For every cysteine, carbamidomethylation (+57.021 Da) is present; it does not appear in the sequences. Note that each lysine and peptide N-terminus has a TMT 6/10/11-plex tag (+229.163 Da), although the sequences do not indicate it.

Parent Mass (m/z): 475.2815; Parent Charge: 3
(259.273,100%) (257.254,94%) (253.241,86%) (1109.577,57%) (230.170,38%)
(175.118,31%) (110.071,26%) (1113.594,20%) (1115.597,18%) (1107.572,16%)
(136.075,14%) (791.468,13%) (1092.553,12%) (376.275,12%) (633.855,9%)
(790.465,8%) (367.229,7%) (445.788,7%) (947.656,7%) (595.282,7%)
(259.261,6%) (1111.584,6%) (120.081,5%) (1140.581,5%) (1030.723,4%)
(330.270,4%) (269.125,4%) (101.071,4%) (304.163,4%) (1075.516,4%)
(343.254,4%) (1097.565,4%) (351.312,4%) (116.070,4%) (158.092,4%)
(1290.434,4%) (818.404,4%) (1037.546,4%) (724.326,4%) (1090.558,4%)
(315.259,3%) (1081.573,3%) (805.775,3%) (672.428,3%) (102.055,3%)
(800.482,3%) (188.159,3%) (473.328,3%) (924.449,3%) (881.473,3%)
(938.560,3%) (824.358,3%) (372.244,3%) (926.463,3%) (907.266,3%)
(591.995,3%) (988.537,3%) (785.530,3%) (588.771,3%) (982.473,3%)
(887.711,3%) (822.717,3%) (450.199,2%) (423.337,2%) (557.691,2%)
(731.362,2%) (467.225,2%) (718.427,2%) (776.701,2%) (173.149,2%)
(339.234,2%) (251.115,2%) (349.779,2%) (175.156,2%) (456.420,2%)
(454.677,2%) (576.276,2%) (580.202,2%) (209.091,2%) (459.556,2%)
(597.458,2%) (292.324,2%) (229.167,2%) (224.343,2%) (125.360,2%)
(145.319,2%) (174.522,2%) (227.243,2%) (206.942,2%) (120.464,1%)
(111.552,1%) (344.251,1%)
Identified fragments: {"175.118": "y1", "304.163": "y2", "467.225": "y3", "595.282": "y4", "724.326": "y5", "1081.573": "y6", "343.254": "b1", "158.092": "y1-NH3", "450.199": "y3-NH3", "315.259": "a1", "101.071": "Q immonium", "102.055": "E immonium", "136.075": "Y immonium", "230.170": "tag ion"}
Proposed sequence: LKEQYER
Reliability: 0.90
Other contenders: none
Mods: only the fixed ones | Calculated monoisotopic mass: 1422.8237 Da | Share of listed intensity explained: 16% | Cleavages seen: 6 of 6 | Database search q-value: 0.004 | From protein: Ribosome-binding protein 1 (MGAL_10B058790, A0A8B6CZE9) | Organism: Mytilus galloprovincialis | Measured neutral mass: 1422.823 Da | Order not fixed by the main ion series: none

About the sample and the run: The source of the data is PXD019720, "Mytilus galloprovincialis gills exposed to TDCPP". Organism of origin: Mytilus galloprovincialis. Experimental condition: run type: fraction series; material: gills; mixed conditions: control, solvent control (acetone) and TDCPP 10 µg/L at 7 and 28 days; extract: high pH reversed-phase peptide fraction; fraction: fraction 4. Digestion was done with trypsin. MS used: LTQ Orbitrap Elite.